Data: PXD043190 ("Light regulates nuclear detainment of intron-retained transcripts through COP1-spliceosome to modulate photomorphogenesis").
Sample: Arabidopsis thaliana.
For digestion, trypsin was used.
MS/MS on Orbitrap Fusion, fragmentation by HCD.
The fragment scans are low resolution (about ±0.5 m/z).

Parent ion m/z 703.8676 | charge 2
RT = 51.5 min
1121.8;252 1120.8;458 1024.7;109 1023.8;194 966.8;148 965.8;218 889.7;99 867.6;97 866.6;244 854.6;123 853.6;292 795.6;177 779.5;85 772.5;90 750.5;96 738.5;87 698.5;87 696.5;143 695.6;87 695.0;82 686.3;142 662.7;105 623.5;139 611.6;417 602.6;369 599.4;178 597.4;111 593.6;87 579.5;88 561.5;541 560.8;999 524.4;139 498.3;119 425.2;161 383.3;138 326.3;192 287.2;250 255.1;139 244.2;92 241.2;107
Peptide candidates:
1) ANTPGIDDVVVAVH	0.99
PTMs: none
Elemental formula: C61H99N17O21
Calculated monoisotopic mass: 1405.7201 Da
Precursor error: +0.4 ppm
Share of listed intensity explained: 57%
Bonds covered: 10 of 13
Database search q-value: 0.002
Precursor neutral mass: 1405.721 Da
Termini: one end was not made by the enzyme
Identified fragments:
1121.8;252[y11+ 13C] 1120.8;458[y11+] 1024.7;109[y10+ 13C] 1023.8;194[y10+] 966.8;148[?] 965.8;218[?] 889.7;99[?] 867.6;97[?] 866.6;244[?] 854.6;123[y8+ 13C] 853.6;292[y8+] 795.6;177[?] 779.5;85[?] 772.5;90[?] 750.5;96[?] 738.5;87[y7+] 698.5;87[?] 696.5;143[?] 695.6;87[?] 695.0;82[parent-H2O++] 686.3;142[?] 662.7;105[?] 623.5;139[y6+] 611.6;417[y12++] 602.6;369[y12-H2O++] 599.4;178[?] 597.4;111[?] 593.6;87[?] 579.5;88[?] 561.5;541[?] 560.8;999[y11++] 524.4;139[y5+] 498.3;119[?] 425.2;161[y4+] 383.3;138[?] 326.3;192[y3+] 287.2;250[b3+] 255.1;139[y2+] 244.2;92[?] 241.2;107[?]